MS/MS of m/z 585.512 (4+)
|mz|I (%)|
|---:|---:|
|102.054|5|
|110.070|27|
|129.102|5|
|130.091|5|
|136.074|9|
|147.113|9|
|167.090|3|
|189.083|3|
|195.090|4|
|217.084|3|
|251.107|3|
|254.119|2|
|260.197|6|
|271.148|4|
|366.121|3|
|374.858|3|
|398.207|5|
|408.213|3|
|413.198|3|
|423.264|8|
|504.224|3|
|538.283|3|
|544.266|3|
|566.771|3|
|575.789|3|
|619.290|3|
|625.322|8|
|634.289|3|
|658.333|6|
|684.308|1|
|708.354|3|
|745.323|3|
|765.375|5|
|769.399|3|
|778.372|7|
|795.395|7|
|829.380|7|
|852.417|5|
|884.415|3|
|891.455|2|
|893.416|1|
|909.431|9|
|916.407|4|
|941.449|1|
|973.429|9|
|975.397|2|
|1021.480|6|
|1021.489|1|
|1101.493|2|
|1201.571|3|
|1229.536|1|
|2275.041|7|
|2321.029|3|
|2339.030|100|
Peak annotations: 102.054 immonium E | 110.070 immonium H | 129.102 y1-H2O | 136.074 immonium Y | 147.113 y1 | 167.090 a2 | 195.090 b2 | 260.197 y2 | 408.213 b4 | 413.198 b12³⁺ | 423.264 y3 | 504.224 b15³⁺ | 538.283 y4 | 566.771 b11-H2O²⁺ | 619.290 b12²⁺ | 625.322 y5 | 778.372 b8 | 829.380 y7 | 852.417 y8-CH4SO | 909.431 y9-CH4SO | 916.407 y8 | 973.429 y9 | 1021.480 b10 | 1101.493 y21²⁺ | 2339.030 prec
Candidate: HGGRPESGKDESEGSGM[Oxidation]SDYLK
Confidence in the match: firm, 99%
Modifications: oxidation on M17 | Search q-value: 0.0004 | Measured neutral mass: 2338.019 Da | Residues whose order the peaks leave open: G3-R4, P5-G8, K9-D10, E11-S12, G16-M17

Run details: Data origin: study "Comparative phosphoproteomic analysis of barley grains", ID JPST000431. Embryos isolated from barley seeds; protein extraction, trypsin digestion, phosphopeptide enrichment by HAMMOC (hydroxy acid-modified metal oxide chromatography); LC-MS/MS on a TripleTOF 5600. Experimental condition: organism: Hordeum vulgare; material: seed embryo; extract: phosphopeptide enrichment (HAMMOC). Digested with trypsin. MS/MS acquired on TripleTOF 5600.